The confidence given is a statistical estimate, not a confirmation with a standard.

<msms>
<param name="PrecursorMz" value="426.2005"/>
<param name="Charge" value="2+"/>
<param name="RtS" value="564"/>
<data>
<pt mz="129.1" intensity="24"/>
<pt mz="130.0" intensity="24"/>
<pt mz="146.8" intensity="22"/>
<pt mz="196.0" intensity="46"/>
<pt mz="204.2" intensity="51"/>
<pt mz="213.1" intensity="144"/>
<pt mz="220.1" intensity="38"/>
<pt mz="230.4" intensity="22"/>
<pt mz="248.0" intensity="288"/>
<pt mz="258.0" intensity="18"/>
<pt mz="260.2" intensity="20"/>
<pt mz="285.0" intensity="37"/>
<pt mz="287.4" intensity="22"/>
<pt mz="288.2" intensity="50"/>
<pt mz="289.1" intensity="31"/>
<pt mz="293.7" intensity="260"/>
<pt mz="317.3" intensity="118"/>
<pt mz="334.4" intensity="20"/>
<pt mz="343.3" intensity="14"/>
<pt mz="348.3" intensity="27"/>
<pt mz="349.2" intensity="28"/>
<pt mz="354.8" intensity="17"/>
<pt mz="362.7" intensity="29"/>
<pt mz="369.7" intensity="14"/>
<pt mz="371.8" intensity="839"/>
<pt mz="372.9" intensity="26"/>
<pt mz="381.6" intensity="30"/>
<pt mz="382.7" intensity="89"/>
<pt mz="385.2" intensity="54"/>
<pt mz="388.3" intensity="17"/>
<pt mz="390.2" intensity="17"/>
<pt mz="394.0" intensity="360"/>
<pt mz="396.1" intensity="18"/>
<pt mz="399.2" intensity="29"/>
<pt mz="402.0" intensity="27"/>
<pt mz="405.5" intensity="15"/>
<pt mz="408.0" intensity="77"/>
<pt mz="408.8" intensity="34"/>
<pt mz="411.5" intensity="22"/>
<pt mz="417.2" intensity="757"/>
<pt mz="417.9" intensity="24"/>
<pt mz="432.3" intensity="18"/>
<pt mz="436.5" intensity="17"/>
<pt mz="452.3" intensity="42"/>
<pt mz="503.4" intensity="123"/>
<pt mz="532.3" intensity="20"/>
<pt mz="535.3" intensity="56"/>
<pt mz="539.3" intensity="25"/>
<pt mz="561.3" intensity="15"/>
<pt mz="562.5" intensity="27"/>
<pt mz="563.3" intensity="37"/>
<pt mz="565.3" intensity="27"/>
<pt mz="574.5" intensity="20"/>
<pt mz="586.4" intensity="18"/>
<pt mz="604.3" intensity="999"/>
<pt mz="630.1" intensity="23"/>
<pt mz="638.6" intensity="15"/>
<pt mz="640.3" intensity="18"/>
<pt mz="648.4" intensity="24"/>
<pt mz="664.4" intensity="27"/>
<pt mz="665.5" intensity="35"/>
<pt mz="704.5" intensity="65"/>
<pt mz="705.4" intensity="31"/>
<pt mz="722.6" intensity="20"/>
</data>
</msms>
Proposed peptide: SC(cam)TADIGK
Match confidence: almost certain, 99%
Modifications: carbamidomethylation on C2; Elemental formula: C33H58N10O14S; Calculated monoisotopic mass: 850.3855 Da; Mass error: +1.1 ppm; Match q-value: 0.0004; Order not fixed by the main ion series: A4-D5, G7-K8
Ion assignments:
y2	204.2
a2	220.1
b2	248.0
y6-H2O++	293.7
y3	317.3
b3	349.2
y7++	382.7
precursor-H2O++	417.2
y5	503.4
b5	535.3
y6	604.3
b6	648.4

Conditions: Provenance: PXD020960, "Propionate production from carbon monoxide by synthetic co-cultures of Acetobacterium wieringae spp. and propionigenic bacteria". Species listed for the study: Acetobacterium wieringae and Anaerotignum neopropionicum DSM 3847. Sample details: strain: Acetobacterium wieringae strain JM + Anaerotignum neopropionicum DSM 3847; material: cell pellet; treatment: carbon monoxide with 20 mM acetate; medium: basal medium with 1 mM formate, 0.1 g/L yeast extract, 20 mM acetate, CO/N2/CO2 (50:30:20) headspace; time: day 4; extract: SDS lysate, in-gel trypsin digest; fraction: gel slice 2. The digest was prepared with trypsin. Setup: LTQ Orbitrap, CID. MS2 resolution: low (0.5 m/z tolerance).